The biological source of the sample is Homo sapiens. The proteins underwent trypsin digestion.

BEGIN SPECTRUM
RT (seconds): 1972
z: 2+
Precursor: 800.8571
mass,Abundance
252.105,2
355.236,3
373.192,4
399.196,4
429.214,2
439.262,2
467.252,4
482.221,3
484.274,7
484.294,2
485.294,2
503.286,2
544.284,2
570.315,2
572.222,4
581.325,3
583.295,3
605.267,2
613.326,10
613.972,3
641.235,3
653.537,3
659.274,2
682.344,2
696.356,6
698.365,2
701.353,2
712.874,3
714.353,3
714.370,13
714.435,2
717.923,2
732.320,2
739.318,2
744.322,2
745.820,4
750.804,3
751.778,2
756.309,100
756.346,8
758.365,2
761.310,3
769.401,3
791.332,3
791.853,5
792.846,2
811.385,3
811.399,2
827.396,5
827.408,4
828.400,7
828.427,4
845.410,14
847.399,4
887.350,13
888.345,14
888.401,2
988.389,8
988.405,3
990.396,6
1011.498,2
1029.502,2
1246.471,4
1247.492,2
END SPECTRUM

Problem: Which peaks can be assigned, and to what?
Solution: y6 at 756.309, b7 at 845.410, y7 M+1 at 888.345, b6 at 714.370, y7 at 887.350, b5 at 613.326, y8 at 988.389, b4 at 484.274, b6-18 at 696.356, b7-18 at 827.396, precursor-18^2+ at 791.853, b4-17 at 467.252, y10 at 1246.471, y4 at 572.222, b3 at 355.236, y5-18 at 641.235, b9-18 at 1011.498, y12^2+ at 744.322, b9 at 1029.502

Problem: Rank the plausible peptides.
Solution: LQLEETMPSPY(+79.97)GR - 0.99

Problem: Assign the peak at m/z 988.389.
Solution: m/z 988.389 corresponds to y8, i.e. the last 8 residues (TMPSPYGR), charge 1+.

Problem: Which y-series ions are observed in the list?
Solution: y4, y6, y7, y8, y10 and y12.

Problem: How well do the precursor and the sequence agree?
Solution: Error -0.5 ppm vs. calculated m/z 800.8575.

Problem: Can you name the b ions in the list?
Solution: b3, b4, b5, b6, b7 and b9.